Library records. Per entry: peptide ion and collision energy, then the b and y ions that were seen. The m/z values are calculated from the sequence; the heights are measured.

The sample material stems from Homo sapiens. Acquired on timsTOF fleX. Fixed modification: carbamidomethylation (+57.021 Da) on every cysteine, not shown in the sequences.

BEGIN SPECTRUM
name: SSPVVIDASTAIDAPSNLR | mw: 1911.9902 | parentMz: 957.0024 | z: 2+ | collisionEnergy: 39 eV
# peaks
    [272.124,37] "b3"
    [371.193,50] "b4"
    [470.261,31] "b5"
    [583.345,46] "b6"
    [586.331,40] "y5"
    [657.368,48] "y6"
    [698.372,64] "b7"
    [769.409,34] "b8"
    [772.395,64] "y7"
    [856.441,16] "b9"
    [885.479,84] "y8"
    [956.516,14] "y9"
    [957.489,100] "b10"
    [1028.526,32] "b11"
    [1057.564,49] "y10"
    [1141.610,42] "b12"
    [1144.596,23] "y11"
    [1215.633,38] "y12"
    [1256.637,19] "b13"
    [1327.674,30] "b14"
    [1330.660,23] "y13"
    [1443.744,25] "y14"
    [1542.812,16] "y15"
END SPECTRUM

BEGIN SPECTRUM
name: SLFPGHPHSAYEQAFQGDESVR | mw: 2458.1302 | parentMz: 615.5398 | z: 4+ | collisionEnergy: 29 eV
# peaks
    [348.192,20] "b3"
    [361.219,43] "y3"
    [395.688,47] "y7++"
    [490.262,34] "y4"
    [605.289,35] "y5"
    [662.309,100] "b12++"
    [662.310,41] "y6"
    [726.339,63] "b13++"
    [761.857,46] "b14++"
    [790.369,68] "y7"
    [835.392,33] "b15++"
    [937.437,26] "y8"
    [1008.474,17] "y9"
    [1194.569,35] "b11"
    [1669.776,5] "b15"
END SPECTRUM

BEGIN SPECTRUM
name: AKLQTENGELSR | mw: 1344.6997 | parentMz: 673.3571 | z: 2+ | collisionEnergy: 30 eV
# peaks
    [441.282,80] "b4"
    [671.372,100] "b6"
    [675.342,74] "y6"
    [804.385,98] "y7"
    [905.432,56] "y8"
    [971.479,56] "b9"
    [1033.491,52] "y9"
END SPECTRUM

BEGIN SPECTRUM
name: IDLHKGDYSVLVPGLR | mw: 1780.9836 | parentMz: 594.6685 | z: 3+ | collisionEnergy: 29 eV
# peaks
    [288.203,35] "y2"
    [390.206,59] "b7++"
    [442.277,62] "y4"
    [471.738,36] "b8++"
    [479.261,30] "b4"
    [515.254,55] "b9++"
    [541.346,60] "y5"
    [564.788,65] "b10++"
    [621.330,15] "b11++"
    [652.372,11] "y12++"
    [654.430,100] "y6"
    [664.378,17] "b6"
    [670.864,28] "b12++"
    [753.498,56] "y7"
    [777.444,37] "y14++"
    [779.405,37] "b7"
    [804.443,44] "b15++"
    [834.957,29] "y15++"
    [840.530,40] "y8"
    [942.468,28] "b8"
    [1003.594,19] "y9"
    [1029.500,43] "b9"
    [1128.568,36] "b10"
    [1241.652,18] "b11"
    [1303.737,19] "y12"
    [1340.721,6] "b12"
END SPECTRUM

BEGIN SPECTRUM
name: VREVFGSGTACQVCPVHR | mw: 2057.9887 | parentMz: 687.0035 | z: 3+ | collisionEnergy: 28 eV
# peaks
    [334.668,100] "y5++"
    [502.762,95] "b10++"
    [508.299,42] "y4"
    [668.330,60] "y5"
    [686.316,37] "y12++"
    [895.457,35] "y7"
    [933.479,89] "b9"
    [1004.516,10] "b10"
    [1055.487,26] "y8"
END SPECTRUM

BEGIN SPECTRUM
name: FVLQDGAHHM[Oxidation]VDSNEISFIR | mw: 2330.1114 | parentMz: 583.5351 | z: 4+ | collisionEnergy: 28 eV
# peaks
    [435.271,60] "y3"
    [522.303,29] "y4"
    [626.301,79] "b11++"
    [635.388,100] "y5"
    [764.430,52] "y6"
    [784.352,78] "b14++"
    [868.431,21] "b8"
    [986.453,51] "y17++"
    [1005.490,40] "b9"
    [1022.465,33] "b18++"
    [1366.621,63] "b12"
END SPECTRUM

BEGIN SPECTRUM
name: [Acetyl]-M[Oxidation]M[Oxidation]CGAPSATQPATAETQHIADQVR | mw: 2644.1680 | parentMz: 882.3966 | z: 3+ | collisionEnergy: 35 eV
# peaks
    [337.089,80] "b2"
    [402.246,81] "y3"
    [497.119,30] "b3"
    [554.141,54] "b4"
    [625.178,73] "b5"
    [720.365,55] "y13++"
    [768.892,58] "y14++"
    [832.921,83] "y15++"
    [883.445,100] "y16++"
    [918.964,68] "y17++"
    [962.480,44] "y18++"
    [1011.006,73] "y19++"
    [1046.525,50] "y20++"
    [1067.559,35] "y9"
    [1075.035,61] "y21++"
    [1155.051,54] "y22++"
    [1228.568,46] "y23++"
    [1267.639,29] "y11"
    [1378.544,9] "b13"
END SPECTRUM

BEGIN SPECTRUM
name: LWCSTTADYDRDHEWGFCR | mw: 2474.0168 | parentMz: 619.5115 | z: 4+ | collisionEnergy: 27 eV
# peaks
    [460.201,12] "b3"
    [539.240,18] "y4"
    [631.778,100] "y9++"
    [725.319,38] "y5"
    [770.823,57] "y11++"
    [811.339,91] "b13++"
    [854.361,46] "y6"
    [863.855,97] "y13++"
    [914.379,64] "y14++"
    [964.903,88] "y15++"
    [991.420,69] "y7"
    [1008.419,68] "y16++"
END SPECTRUM

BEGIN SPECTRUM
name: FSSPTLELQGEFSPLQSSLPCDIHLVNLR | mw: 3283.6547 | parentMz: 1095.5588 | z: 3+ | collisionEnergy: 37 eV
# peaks
    [618.830,62] "y10++"
    [762.367,71] "b7"
    [979.568,68] "y8"
    [1003.509,73] "b9"
    [1141.583,82] "y20++"
    [1189.573,47] "b11"
    [1205.613,100] "y21++"
    [1236.652,41] "y10"
    [1326.676,97] "y23++"
END SPECTRUM

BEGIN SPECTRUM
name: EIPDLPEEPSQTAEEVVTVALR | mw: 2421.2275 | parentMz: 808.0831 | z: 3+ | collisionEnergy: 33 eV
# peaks
    [455.214,53] "b4"
    [458.309,80] "y4"
    [559.356,60] "y5"
    [568.298,48] "b5"
    [594.335,60] "y11++"
    [658.425,50] "y6"
    [665.350,100] "b6"
    [750.407,64] "y14++"
    [757.493,58] "y7"
    [794.393,72] "b7"
    [879.449,94] "y16++"
    [886.536,64] "y8"
    [923.436,44] "b8"
    [927.976,72] "y17++"
    [1015.578,39] "y9"
    [1090.558,50] "y20++"
    [1107.520,33] "b10"
    [1235.579,78] "b11"
    [1665.749,19] "b15"
END SPECTRUM

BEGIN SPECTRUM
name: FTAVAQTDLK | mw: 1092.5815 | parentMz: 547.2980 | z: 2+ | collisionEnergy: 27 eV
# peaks
    [249.123,38] "b2"
    [419.229,8] "b4"
    [476.271,51] "y4"
    [604.330,16] "y5"
    [675.367,39] "y6"
    [774.436,19] "y7"
    [845.473,100] "y8"
    [946.520,21] "y9"
END SPECTRUM

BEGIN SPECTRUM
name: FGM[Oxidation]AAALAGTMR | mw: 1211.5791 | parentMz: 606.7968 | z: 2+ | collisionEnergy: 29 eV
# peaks
    [423.170,62] "b4"
    [464.229,51] "y4"
    [494.207,90] "b5"
    [535.266,82] "y5"
    [565.244,56] "b6"
    [648.350,44] "y6"
    [678.328,85] "b7"
    [719.387,100] "y7"
    [749.365,51] "b8"
    [790.424,11] "y8"
    [861.461,76] "y9"
    [1065.518,87] "y11"
END SPECTRUM